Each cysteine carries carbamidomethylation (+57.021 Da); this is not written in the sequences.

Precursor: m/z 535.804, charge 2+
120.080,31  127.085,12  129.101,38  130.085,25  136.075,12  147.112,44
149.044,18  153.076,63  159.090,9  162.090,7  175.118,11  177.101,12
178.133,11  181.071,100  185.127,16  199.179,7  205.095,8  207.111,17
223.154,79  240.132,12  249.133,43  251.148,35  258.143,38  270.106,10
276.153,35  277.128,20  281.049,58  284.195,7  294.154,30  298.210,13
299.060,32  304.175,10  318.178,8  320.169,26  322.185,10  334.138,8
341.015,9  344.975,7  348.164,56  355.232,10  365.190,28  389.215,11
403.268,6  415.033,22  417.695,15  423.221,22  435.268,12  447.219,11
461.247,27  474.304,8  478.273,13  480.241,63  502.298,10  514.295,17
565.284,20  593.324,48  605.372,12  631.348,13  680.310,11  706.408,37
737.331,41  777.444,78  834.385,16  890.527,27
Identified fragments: 147.112: y1 | 276.153: y2 | 423.221: y3 | 480.241: y4 | 593.324: y5 | 706.408: y6 | 777.444: y7 | 890.527: y8 | 181.071: b1 | 294.154: b2 | 365.190: b3 | 478.273: b4 | 129.101: y1-H2O | 130.085: y1-NH3 | 258.143: y2-H2O | 153.076: a1 | 177.101: internal GF-CO | 185.127: internal IA | 205.095: internal GF | 284.195: internal LLG | 298.210: internal IAL | 318.178: internal LGF | 334.138: internal GFE | 355.232: internal ALLG | 447.219: internal LGFE | 120.080: imm F
Call: [Carbamyl]-HIALLGFEK
Confidence: high, 99%
PTMs: carbamylation on the N-terminus | Monoisotopic mass: 1069.5920 Da | Explained intensity: 52% | Stretches of unproven order: none

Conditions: Source organism: Homo sapiens. Experimental condition: clinical group: histologically normal; time: adult; material: monocytes; extract: basic reversed-phase peptide fractionation; method: basic reversed-phase fractionation, LTQ Orbitrap Elite; fraction: 18. Proteolysis: trypsin. Fragmentation = HCD.